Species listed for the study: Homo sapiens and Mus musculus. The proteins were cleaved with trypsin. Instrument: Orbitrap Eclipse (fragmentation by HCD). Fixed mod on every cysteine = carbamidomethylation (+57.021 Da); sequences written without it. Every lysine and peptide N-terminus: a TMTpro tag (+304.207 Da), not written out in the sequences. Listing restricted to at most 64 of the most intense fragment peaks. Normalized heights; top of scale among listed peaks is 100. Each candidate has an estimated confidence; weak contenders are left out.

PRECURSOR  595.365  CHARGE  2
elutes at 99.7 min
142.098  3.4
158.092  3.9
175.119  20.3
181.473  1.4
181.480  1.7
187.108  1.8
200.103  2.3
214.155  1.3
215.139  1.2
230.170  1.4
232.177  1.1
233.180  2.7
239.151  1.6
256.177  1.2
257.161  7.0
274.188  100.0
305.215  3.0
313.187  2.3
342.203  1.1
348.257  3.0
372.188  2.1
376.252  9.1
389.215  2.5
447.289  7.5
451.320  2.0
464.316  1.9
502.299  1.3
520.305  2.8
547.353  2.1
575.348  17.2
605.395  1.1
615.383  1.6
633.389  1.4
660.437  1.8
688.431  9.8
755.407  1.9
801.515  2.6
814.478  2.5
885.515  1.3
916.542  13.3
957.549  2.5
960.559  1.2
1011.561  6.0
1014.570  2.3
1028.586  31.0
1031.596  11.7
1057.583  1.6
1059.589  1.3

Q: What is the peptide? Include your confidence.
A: AAQLLDVR
Estimated probability: 99%

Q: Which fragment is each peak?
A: 175.119 [y1], 274.188 [y2], 389.215 [y3], 502.299 [y4], 615.383 [y5], 814.478 [y7], 376.252 [b1], 447.289 [b2], 575.348 [b3], 688.431 [b4], 801.515 [b5], 916.542 [b6], 158.092 [y1-NH3], 256.177 [y2-H2O], 257.161 [y2-NH3], 372.188 [y3-NH3], 348.257 [a1], 547.353 [a3], 660.437 [a4], 200.103 [int AQ], 313.187 [int AQL], 342.203 [int LLD], 305.215 [intact tag]

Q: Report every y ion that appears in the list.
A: y1, y2, y3, y4, y5 and y7.

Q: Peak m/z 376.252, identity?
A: m/z 376.252 is b1: the first residue (A), charge 1+.

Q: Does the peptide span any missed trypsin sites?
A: No missed cleavages.

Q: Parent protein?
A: Homer protein homolog 3 (Homer3, Q99JP6, Mus musculus), residues 330 to 337.